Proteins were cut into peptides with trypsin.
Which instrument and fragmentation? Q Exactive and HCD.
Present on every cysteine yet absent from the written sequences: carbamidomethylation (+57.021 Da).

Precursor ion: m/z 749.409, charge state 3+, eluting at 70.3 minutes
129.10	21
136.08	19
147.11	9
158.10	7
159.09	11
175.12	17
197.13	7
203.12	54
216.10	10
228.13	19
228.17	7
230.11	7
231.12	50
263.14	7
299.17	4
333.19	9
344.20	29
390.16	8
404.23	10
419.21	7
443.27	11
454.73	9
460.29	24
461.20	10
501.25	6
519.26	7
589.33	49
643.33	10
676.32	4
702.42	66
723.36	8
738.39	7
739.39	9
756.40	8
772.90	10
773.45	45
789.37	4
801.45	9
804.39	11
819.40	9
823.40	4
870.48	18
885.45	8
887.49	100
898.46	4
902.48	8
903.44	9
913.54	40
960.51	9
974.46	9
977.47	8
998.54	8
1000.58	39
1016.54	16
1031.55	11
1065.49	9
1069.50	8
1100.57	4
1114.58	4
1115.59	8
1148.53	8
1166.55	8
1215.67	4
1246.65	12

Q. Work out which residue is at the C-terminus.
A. It is arginine (R).

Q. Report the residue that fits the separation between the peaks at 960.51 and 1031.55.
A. The separation is 71.04, consistent with alanine (A) at residue mass 71.04.

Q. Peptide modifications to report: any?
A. No, none.

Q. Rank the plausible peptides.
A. MVIVKPYEASQLNAIETAIR
Match probability: 0.99

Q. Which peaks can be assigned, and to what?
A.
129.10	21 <unknown>
136.08	19 <immonium Y>
147.11	9 <unknown>
158.10	7 <unknown>
159.09	11 <unknown>
175.12	17 <y1>
197.13	7 <unknown>
203.12	54 <a2>
216.10	10 <int SQ>
228.13	19 <int LN>
228.17	7 <int VK>
230.11	7 <unknown>
231.12	50 <b2>
263.14	7 <unknown>
299.17	4 <int LNA>
333.19	9 <unknown>
344.20	29 <b3>
390.16	8 <int PYE>
404.23	10 <unknown>
419.21	7 <unknown>
443.27	11 <b4>
454.73	9 <unknown>
460.29	24 <y4>
461.20	10 <int PYEA>
501.25	6 <unknown>
519.26	7 <unknown>
589.33	49 <y5>
643.33	10 <unknown>
676.32	4 <unknown>
702.42	66 <y6>
723.36	8 <unknown>
738.39	7 <unknown>
739.39	9 <unknown>
756.40	8 <unknown>
772.90	10 <b14^2+>
773.45	45 <y7>
789.37	4 <unknown>
801.45	9 <unknown>
804.39	11 <unknown>
819.40	9 <unknown>
823.40	4 <unknown>
870.48	18 <y8-17>
885.45	8 <b16-17^2+>
887.49	100 <y8>
898.46	4 <unknown>
902.48	8 <y16^2+>
903.44	9 <unknown>
913.54	40 <unknown>
960.51	9 <b8>
974.46	9 <unknown>
977.47	8 <unknown>
998.54	8 <unknown>
1000.58	39 <y9>
1016.54	16 <unknown>
1031.55	11 <b9>
1065.49	9 <unknown>
1069.50	8 <unknown>
1100.57	4 <b10-18>
1114.58	4 <unknown>
1115.59	8 <unknown>
1148.53	8 <unknown>
1166.55	8 <unknown>
1215.67	4 <y11>
1246.65	12 <b11>